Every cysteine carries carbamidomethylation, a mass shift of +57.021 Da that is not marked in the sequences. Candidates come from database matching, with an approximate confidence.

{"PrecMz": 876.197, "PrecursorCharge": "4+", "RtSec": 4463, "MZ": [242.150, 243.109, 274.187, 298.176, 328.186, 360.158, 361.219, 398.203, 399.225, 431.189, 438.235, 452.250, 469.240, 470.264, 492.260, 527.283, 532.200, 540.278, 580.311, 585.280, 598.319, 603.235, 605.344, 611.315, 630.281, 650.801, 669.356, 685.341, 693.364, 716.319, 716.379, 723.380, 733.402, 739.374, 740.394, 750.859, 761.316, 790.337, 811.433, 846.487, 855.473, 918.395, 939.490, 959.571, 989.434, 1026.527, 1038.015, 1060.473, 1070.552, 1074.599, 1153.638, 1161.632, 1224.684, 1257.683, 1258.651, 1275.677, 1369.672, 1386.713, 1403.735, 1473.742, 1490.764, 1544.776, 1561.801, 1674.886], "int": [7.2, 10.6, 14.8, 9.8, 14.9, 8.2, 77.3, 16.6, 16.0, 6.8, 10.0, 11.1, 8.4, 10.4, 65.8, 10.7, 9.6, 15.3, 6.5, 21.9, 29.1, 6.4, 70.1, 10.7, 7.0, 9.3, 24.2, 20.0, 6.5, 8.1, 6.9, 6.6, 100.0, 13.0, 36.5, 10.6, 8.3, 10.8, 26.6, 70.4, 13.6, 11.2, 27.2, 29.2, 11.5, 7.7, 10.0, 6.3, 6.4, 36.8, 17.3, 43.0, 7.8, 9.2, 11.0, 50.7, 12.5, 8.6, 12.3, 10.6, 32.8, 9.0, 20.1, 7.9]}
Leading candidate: LSPTAQAAAQSTNQMLDVLASQNSDLLQLMSVR
Probability correct: 99%
Modified residues: none; Molecular formula: C146H249N43O52S2; Theoretical neutral mass: 3500.7603 Da; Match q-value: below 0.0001; Protein: Conjugal transfer protein TrbJ (trbJ, Q7WWX9); Position in protein: 172-204; Observed mass: 3500.759 Da; Stretches of unproven order: L1-P3, T12-Q14, M15-V18, V32-R33
Annotation:
- 733.402: y6
- 361.219: y3
- 846.487: y7
- 605.344: y5
- 492.260: y4
- 1275.677: y11
- 1161.632: y10
- 1074.599: y9
- 740.394: b8
- 1490.764: y13
- 959.571: y8
- 598.319: b6
- 939.490: b10
- 811.433: b9
- 669.356: b7
- 1561.801: y14
- 398.203: int PTAQ
- 399.225: b4
- 540.278: int PTAQAA
- 328.186: int LDV
- 274.187: y2
- 1369.672: b14
- 1403.735: y12
- 452.250: b5-18
- 1258.651: y11-17
- 243.109: int NQ
- 1473.742: y13-17
- 470.264: b5
- 298.176: b3
- 1544.776: y14-17
- 1386.713: y12-17
- 469.240: int PTAQA
- 360.158: int MLD
- 1674.886: y15
- 1026.527: b11
- 242.150: int LQ
- 716.379: y6-17
- 431.189: int QSTN
- 693.364: y12-18^2+
- 580.311: b6-18

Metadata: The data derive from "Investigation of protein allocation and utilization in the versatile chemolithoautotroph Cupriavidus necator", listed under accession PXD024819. Organism of origin: Cupriavidus necator H16. Experimental condition: strain: H16 (DSM 428); genome: GCA_000009285.2; material: whole cells; setting: chemostat steady state; medium: minimal medium, ammonium limitation (fructose carbon source); dilution rate: 0.20 per hour. The digest was prepared with trypsin. Note that the data were acquired on Q Exactive HF with HCD fragmentation.